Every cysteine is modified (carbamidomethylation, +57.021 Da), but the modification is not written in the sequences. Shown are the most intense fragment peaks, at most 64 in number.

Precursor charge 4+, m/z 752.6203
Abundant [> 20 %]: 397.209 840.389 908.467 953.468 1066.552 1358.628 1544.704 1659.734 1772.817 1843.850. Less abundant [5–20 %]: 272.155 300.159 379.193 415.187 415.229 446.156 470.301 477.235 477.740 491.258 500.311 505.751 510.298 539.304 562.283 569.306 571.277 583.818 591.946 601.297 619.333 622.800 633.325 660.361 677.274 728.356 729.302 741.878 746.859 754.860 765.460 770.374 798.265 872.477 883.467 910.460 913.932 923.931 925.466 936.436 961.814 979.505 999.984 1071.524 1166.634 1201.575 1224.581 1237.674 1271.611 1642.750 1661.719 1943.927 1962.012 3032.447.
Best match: DADLRPGDIIVAINGESAEGMLHAEAQSK (probable)
Modified residues: none | Chemical formula: C126H207N37O46S | Theoretical neutral mass: 3006.4717 Da | Matched intensity: 34% | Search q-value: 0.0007 | Order taken from the database: D1-L4, P6-D8, V11-N14, G15-E16, A18-E19, G20-M21, E25-Q27, S28-K29
Ion assignments: b_4 (415.187), y_4-18 (415.229), b_9^2 (477.235), b_9^2 isotope (477.740), y_5 (562.283), b_5 (571.277), y_6 (633.325), y_7 (770.374), b_8 (840.389), y_8 (883.467), b_27^3 (925.466), b_9-17 (936.436), b_9 (953.468), b_10 (1066.552), y_10 (1071.524), y_12 (1271.611), y_13 (1358.628), y_15 (1544.704)

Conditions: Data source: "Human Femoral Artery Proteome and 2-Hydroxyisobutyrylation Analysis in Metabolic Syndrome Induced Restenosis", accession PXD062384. Organism of origin: Homo sapiens. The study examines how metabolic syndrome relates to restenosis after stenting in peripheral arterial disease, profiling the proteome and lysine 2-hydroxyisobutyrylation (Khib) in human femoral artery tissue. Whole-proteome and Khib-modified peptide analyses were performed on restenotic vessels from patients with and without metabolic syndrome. Protease for the digest: trypsin. Data were collected on timsTOF Pro. Peaks come from MaxQuant's processed lists, in which most multiply charged fragments are given as 1+.